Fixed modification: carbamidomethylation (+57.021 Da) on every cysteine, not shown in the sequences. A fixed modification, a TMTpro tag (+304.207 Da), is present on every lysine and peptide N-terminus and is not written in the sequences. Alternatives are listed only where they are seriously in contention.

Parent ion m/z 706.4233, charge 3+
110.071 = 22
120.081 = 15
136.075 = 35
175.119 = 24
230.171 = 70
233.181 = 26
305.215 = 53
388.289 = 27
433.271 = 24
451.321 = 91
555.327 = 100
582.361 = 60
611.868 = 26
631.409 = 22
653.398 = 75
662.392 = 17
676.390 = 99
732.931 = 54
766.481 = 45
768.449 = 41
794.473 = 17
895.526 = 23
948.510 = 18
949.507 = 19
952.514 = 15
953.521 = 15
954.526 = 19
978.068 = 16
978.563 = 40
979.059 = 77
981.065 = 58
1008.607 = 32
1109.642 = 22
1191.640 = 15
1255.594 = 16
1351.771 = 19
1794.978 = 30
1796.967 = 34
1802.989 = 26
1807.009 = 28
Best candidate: QKEDLELAMK
Confidence: 99%
Molecular formula: C75[13C]21H164N16[15N]6O27S
Calculated monoisotopic mass: 2116.2384 Da
Precursor mass error: +4.6 ppm
Share of listed intensity explained: 52%
Protein match: Serine/threonine-protein kinase 10 (STK10, O94804)
Protein positions: 702-711
Organism: Homo sapiens
Residues whose order the peaks leave open: K2-D4
What each peak is:
mz,ion
305.215,tag ion
433.271,b1
451.321,y1
555.327,b4^2
582.361,y2
611.868,b5^2
653.398,y3
676.390,b6^2
732.931,b7^2
766.481,y4
768.449,b8^2
895.526,y5
1008.607,y6
1109.642,b4
1351.771,b6

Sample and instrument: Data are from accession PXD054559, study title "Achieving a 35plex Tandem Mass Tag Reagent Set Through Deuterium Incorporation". The sample under study is from Homo sapiens. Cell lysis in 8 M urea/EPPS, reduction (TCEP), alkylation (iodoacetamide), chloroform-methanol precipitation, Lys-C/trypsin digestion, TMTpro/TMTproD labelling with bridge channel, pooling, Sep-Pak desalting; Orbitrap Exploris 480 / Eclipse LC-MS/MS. Experimental condition: material: cells. The protein sample was treated with trypsin for digestion. Acquired with HCD fragmentation.